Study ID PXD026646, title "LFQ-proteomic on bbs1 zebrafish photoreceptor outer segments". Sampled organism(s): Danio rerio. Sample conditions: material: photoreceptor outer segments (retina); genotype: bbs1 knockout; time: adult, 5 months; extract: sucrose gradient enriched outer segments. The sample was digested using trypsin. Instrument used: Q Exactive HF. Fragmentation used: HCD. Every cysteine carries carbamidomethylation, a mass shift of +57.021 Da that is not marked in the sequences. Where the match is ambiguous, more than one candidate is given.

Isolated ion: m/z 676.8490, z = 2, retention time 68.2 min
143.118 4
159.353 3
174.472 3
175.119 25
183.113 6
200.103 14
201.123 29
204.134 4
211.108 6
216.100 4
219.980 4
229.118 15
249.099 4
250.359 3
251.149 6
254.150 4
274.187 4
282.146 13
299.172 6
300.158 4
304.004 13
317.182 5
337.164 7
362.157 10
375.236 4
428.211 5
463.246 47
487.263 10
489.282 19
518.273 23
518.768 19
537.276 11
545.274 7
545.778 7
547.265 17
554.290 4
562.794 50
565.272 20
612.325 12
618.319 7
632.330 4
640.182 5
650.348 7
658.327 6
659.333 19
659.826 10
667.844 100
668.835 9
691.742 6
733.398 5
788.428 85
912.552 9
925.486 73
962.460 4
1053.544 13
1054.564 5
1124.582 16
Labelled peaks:
175.119 → y(1) +R
274.187 → y(2) +V
375.236 → y(3) +T
489.282 → y(4) +N
618.319 → y(5) +E
788.428 → y(7) +LG
925.486 → y(8) +H
463.246 → y(8)++
1053.544 → y(9) +Q
1124.582 → y(10) +A
562.794 → y(10)++
612.325 → y(11)++ +V
229.118 → b(2) +EV
300.158 → b(3) +A
428.211 → b(4) +Q
565.272 → b(5) +H
518.273 → y(9)-H2O++
518.768 → y(9)-NH3++
211.108 → b(2)-H2O
282.146 → b(3)-H2O
547.265 → b(5)-H2O
201.123 → a(2)
537.276 → a(5)
667.844 → prec-H2O++
200.103 → internal-AQ
216.100 → internal-NT
251.149 → internal-HL
299.172 → internal-VAQ
337.164 → internal-AQH
Interpretation: EVAQHLGENTVR
ID confidence: secure, 99%
Chemical formula: C56H93N19O20
Calculated monoisotopic mass: 1351.6844 Da
Error: -0.7 ppm
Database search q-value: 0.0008
Protein match: ATP synthase subunit beta (atp5f1b, A8WGC6)
Position in protein: 87-98
Measured neutral mass: 1351.683 Da
Specificity: one end was not made by the enzyme
Order not fixed by the main ion series: L6-G7